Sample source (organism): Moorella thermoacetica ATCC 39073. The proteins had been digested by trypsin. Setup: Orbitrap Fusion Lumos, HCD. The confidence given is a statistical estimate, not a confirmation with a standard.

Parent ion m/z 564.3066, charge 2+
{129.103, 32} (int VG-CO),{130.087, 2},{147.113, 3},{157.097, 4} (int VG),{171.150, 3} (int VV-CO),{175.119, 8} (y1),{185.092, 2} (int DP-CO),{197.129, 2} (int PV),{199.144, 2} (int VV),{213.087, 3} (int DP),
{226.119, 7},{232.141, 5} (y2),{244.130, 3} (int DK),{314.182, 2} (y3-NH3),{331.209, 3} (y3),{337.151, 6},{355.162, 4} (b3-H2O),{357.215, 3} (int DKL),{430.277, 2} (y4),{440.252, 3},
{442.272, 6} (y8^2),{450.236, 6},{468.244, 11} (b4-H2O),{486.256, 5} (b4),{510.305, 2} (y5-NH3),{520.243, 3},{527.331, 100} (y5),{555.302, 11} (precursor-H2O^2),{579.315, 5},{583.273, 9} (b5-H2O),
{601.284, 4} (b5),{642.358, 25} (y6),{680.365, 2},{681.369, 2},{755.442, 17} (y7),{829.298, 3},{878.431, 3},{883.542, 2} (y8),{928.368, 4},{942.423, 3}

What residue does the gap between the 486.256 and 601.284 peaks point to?
The step is 115.028; aspartate (D) has residue mass 115.027 and matches it.

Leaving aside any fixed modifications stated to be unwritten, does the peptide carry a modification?
Modifications to report: none.

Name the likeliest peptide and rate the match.
EDKLDPVVGR
Conf.: very strong, 99%
Could also be: none

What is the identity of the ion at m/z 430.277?
Ion y4 is the peak at m/z 430.277: the last 4 residues (VVGR), charge 1+.

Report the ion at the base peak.
m/z 527.331 represents y5, namely the last 5 residues (PVVGR), charge 1+.

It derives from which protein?
ATPases with chaperone activity, ATP-binding subunit (Moth_0162, Q2RM39), residues 207 to 216 (shared; other genes: 1).

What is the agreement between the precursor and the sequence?
Expected m/z 564.3064; deviation +0.4 ppm.